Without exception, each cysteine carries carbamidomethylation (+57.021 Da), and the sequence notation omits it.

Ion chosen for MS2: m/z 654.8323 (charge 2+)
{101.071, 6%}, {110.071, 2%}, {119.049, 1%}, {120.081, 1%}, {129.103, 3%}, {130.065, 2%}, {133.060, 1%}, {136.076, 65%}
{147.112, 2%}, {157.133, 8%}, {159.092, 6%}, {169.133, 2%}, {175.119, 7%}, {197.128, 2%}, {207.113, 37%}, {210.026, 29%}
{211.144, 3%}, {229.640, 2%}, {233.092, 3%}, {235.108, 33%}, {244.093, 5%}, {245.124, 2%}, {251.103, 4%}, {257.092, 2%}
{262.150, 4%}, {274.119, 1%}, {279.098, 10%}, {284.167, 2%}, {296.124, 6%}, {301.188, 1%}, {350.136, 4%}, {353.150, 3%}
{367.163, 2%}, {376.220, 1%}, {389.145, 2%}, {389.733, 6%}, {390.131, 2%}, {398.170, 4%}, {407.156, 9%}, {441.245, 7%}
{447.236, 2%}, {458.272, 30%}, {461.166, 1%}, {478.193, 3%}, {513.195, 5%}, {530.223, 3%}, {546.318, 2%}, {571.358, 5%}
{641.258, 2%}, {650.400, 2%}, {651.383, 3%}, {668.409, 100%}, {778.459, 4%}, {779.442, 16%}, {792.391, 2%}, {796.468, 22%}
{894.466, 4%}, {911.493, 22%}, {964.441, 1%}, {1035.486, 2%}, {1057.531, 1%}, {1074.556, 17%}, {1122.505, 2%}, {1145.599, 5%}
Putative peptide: YAYDQPLPVSR
Est. probability: 0.99
Mods: none
Chemical formula: C60H89N15O18
Theoretical neutral mass: 1307.6510 Da
Mass error: -0.7 ppm
Share of listed intensity explained: 82%
Bonds covered: 9 of 10
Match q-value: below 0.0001
Precursor neutral mass: 1307.650 Da
Stretches of unproven order: P8-V9
Annotated peaks: [(101.071, "immonium Q"), (136.076, "immonium Y"), (169.133, "internal PV-CO"), (175.119, "y1"), (197.128, "internal PV"), (207.113, "a2"), (211.144, "internal PL"), (235.108, "b2"), (244.093, "internal DQ"), (245.124, "y2-NH3"), (251.103, "internal YD-CO"), (262.150, "y2"), (279.098, "internal YD"), (350.136, "internal AYD"), (389.733, "y7-H2O^2"), (398.170, "b3"), (407.156, "internal YDQ"), (441.245, "y4-NH3"), (458.272, "y4"), (478.193, "internal AYDQ"), (513.195, "b4"), (571.358, "y5"), (641.258, "b5"), (650.400, "y6-H2O"), (651.383, "y6-NH3"), (668.409, "y6"), (778.459, "y7-H2O"), (779.442, "y7-NH3"), (796.468, "y7"), (894.466, "y8-NH3"), (911.493, "y8"), (1057.531, "y9-NH3"), (1074.556, "y9"), (1145.599, "y10")]

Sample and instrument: The sample material stems from Dreissena rostriformis bugensis. Sample details: material: digestive gland. Protein digestion was performed with trypsin. MS instrument: Q Exactive HF-X.